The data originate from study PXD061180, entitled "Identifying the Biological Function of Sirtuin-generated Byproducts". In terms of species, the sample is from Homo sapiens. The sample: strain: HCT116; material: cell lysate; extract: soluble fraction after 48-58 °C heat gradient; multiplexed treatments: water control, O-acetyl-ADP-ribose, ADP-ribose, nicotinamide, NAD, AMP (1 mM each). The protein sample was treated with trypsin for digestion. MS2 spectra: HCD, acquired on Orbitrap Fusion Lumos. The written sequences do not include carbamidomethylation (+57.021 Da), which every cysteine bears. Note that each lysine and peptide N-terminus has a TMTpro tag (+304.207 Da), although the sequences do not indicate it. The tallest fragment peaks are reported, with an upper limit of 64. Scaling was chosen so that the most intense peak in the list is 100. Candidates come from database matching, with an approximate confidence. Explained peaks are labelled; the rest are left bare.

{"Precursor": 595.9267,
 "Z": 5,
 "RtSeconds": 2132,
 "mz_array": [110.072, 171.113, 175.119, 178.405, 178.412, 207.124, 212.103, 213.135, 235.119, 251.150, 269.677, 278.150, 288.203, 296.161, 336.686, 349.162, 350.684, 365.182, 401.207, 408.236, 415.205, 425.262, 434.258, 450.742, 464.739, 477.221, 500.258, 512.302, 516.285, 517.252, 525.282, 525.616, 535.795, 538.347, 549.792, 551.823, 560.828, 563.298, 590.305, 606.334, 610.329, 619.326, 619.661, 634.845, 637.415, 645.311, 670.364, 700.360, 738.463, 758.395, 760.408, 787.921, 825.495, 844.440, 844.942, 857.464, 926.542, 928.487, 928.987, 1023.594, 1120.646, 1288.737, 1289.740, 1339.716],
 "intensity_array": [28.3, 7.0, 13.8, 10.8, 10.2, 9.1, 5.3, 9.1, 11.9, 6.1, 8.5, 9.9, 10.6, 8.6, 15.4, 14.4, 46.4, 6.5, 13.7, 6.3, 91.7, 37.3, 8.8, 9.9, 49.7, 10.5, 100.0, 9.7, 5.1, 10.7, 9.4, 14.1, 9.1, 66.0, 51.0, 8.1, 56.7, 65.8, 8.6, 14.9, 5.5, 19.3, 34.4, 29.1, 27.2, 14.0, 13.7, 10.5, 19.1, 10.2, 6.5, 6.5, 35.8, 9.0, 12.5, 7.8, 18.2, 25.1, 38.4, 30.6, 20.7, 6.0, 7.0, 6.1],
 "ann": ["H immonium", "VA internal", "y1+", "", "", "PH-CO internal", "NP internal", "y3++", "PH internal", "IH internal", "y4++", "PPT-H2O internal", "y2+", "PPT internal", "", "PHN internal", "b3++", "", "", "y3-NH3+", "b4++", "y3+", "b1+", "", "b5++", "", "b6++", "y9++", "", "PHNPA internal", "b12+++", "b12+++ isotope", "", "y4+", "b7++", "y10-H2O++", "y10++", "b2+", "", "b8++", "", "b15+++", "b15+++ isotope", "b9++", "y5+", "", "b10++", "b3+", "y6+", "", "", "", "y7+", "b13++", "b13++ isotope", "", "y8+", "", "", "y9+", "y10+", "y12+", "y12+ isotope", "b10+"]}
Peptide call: EEHEVAVLGAPHNPAPPTSTVIHIR
Match confidence: 0.99
Modifications: only the fixed ones | Molecular formula: C126[13C]7H212N36[15N]2O39 | Theoretical neutral mass: 2974.5949 Da | Precursor error: +0.7 ppm | Bond coverage: 22 of 24 | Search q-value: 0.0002 | Observed mass: 2974.597 Da